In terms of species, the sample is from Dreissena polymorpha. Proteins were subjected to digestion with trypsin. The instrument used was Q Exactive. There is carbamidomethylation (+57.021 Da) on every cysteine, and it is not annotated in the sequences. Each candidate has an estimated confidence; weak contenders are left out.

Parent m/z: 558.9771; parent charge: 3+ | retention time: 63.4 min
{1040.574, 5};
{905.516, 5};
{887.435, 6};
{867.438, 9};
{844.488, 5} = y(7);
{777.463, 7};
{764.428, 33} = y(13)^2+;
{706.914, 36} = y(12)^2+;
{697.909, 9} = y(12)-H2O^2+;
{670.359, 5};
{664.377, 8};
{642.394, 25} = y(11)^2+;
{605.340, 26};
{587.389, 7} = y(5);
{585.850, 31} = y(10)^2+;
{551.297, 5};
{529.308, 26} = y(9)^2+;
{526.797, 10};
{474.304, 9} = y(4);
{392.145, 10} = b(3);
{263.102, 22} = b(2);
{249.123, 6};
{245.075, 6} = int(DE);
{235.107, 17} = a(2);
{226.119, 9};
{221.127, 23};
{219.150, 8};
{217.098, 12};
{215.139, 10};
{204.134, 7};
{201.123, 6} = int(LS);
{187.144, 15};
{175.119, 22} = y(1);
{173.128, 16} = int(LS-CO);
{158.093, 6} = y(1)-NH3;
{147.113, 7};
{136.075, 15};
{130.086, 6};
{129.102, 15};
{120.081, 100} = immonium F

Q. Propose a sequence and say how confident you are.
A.
- FDELLGRQELVLSR: 0.99

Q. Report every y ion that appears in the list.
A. y1, y4, y5, y7, y9, y10, y11, y12 and y13.

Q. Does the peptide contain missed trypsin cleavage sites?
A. Count: 1. Location: after R7.